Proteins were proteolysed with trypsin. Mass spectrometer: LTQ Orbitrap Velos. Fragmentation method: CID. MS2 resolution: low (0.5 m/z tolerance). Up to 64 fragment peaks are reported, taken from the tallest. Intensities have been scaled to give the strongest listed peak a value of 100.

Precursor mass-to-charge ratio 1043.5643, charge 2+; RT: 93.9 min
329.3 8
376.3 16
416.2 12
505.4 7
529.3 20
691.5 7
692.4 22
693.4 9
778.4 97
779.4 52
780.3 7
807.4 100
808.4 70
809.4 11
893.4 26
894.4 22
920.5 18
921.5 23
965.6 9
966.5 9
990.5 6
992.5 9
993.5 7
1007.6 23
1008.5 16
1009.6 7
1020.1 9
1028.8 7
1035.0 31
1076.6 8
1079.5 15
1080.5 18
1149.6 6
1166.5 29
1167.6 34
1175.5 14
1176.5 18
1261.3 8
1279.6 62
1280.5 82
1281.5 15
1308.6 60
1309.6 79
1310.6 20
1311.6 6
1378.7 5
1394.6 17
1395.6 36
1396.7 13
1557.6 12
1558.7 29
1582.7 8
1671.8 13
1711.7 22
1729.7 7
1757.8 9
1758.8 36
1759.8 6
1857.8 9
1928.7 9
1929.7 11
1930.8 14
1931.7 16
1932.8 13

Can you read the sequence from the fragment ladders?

The precursor has m/z 1043.5643 and charge 2+, which gives a neutral mass of 2085.114 Da.

y-ion ladder, read starting at the C-terminus, from H2O plus a proton (19.018):
y1 376.3: +357.3 = K(+229.16)
y2 505.4: +129.1 = E
y3 691.5: +186.1 = W
y4 778.4: +86.9 = S
y5 893.4: +115.0 = D
y6 992.5: +99.1 = V
y7 1079.5: +87.0 = S
y8 1166.5: +87.0 = S
y9 1279.6: +113.1 = L/I
y10 1394.6: +115.0 = D
y11 1557.6: +163.0 = Y
y13 1757.8: +200.2 = possibly A + E, or L/I + S, or T + V (order not shown)
The gap from the last y ion to the whole peptide (MH+) is 328.3, which corresponds to V with the terminal +229.16

The b series goes from the N-terminus, and its starting value is a proton (1.007):
b1 329.3: +328.3 = V with the terminal +229.16
b2 416.2: +86.9 = S
b3 529.3: +113.1 = L/I
b4 692.4: +163.1 = Y
b5 807.4: +115.0 = D
b6 920.5: +113.1 = L/I
b7 1007.6: +87.1 = S
b? 1308.6: +301.0 = possibly D + W (order not shown)
b? 1395.6: +87.0 = S
Step from the last b ion to MH+ less water: 672.5 = a gap, not read here

The match is the peptide (+229.16)-VSLYDLSSVDSWEK(+229.16). Its calculated mass is 2085.104 Da. Caveat: nothing in these steps tells L from I.

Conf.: confident
Ion assignments:
376.3,y1
505.4,y2
691.5,y3
778.4,y4
893.4,y5
992.5,y6
1079.5,y7
1166.5,y8
1279.6,y9
1394.6,y10
1557.6,y11
1757.8,y13
329.3,b1
416.2,b2
529.3,b3
692.4,b4
807.4,b5
920.5,b6
1007.6,b7
1308.6,b10
1395.6,b11
1149.6,y8-17
990.5,b7-17
1076.6,b8-18
1175.5,b9-18
1378.7,b11-17
1035.0,precursor-18^2+
693.4,b4 iso1
779.4,y4 iso1
993.5,y6 iso1
1008.5,b7 iso1
1396.7,b11 iso1